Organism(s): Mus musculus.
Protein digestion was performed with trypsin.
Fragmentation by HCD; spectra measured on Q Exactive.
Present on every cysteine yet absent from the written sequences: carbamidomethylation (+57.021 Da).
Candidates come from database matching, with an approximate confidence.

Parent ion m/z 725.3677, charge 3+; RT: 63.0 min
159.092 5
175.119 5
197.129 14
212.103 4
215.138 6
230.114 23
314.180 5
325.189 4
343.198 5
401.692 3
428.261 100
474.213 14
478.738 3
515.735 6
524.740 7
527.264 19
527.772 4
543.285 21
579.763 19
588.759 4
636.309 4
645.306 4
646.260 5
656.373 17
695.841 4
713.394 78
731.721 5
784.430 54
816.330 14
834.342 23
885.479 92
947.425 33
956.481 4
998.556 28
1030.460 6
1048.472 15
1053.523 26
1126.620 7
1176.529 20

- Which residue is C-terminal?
  Residue: arginine (R).

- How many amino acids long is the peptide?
  20 residues in total.

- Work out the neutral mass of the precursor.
  2173.081 Da, the result of (m/z minus 1.00728) times 3.

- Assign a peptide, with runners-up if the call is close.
  K[GG]ACGDSTLTQITAGLDPVGR
Match probability: 99%

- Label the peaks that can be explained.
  {"175.12": "y(1)", "428.26": "y(4)", "543.29": "y(5)", "656.37": "y(6)", "713.39": "y(7)", "784.43": "y(8)", "885.48": "y(9)", "998.56": "y(10)", "1126.62": "y(11)", "314.18": "b(2)", "474.21": "b(3)", "646.26": "b(5)", "834.34": "b(7)", "947.43": "b(8)", "1048.47": "b(9)", "524.74": "b(9)^2", "1176.53": "b(10)", "645.31": "b(11)^2", "695.84": "b(12)^2", "816.33": "b(7)-H2O", "1030.46": "b(9)-H2O", "515.74": "b(9)-H2O^2", "579.76": "b(10)-H2O^2", "636.31": "b(11)-H2O^2", "197.13": "PV internal", "212.10": "TQ-H2O internal", "215.14": "TL internal", "230.11": "TQ internal", "325.19": "LTQ-H2O internal", "343.20": "LTQ internal"}